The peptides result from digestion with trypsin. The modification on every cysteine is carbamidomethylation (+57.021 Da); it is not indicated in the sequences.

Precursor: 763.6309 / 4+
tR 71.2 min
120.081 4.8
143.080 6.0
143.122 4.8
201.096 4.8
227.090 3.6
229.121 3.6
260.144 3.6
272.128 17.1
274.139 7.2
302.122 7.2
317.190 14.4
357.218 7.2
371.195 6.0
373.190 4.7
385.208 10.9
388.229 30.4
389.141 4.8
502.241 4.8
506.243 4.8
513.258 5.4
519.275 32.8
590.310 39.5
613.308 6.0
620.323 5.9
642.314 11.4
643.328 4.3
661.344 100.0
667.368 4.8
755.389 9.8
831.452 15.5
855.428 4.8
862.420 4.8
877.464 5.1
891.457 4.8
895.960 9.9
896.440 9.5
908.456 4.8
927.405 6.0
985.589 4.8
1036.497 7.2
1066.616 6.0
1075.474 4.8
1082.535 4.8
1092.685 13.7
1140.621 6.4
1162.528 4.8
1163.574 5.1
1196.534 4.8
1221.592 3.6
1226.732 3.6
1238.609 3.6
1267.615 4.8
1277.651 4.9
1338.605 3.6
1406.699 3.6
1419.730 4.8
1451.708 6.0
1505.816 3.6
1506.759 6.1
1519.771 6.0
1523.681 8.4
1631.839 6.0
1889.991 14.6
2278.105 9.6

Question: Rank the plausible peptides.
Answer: {"AAELGAELGAQAISHLEEVSDEGIAAMAAAR": 0.99}

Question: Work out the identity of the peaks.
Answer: 317.19: y(3) +AAR | 388.23: y(4) +A | 519.28: y(5) +M | 260.14: y(5)²⁺ | 590.31: y(6) +A | 661.34: y(7) +A | 831.45: y(9) +GI | 143.08: b(2) +AA | 272.13: b(3) +E | 385.21: b(4) +L | 513.26: b(6) +GA | 642.31: b(7) +E | 755.39: b(8) +L | 1082.54: b(12) | 1419.73: b(15) +ISH | 895.96: b(18)²⁺ +LEE | 1889.99: b(19) +V | 2278.11: b(23) | 502.24: y(5)-NH3 | 229.12: internal-EV | 371.20: internal-AELG